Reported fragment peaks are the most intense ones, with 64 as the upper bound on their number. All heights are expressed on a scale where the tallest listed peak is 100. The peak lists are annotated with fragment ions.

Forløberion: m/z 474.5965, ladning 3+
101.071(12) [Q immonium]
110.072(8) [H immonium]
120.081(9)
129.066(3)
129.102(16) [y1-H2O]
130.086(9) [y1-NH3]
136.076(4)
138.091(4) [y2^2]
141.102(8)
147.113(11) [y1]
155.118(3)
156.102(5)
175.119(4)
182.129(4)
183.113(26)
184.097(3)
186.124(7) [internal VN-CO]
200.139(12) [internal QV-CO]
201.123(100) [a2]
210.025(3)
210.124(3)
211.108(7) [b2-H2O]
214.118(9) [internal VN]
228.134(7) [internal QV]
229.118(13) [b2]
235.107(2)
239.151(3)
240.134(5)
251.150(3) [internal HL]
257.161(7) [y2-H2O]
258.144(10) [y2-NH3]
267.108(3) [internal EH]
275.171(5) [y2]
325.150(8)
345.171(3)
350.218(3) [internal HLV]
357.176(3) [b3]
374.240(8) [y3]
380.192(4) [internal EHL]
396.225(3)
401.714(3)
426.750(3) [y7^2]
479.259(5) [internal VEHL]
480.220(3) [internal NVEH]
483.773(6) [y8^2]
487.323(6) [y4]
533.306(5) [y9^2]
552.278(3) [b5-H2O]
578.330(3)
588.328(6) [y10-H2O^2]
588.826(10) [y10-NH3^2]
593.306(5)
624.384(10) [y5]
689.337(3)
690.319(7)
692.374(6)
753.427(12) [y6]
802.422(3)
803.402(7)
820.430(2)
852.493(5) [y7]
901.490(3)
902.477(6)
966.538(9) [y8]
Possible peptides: {"DLQVNVEHLVQK": "99%"}
PTMs: none
Monoisotopic mass: 1420.7674 Da
Mass error: +0.2 ppm
Intensity explained: 71%
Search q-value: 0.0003
Observed mass: 1420.768 Da
Order taken from the database: D1-L2

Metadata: Species listed for the study: Mus musculus and Rattus norvegicus. Digest: trypsin.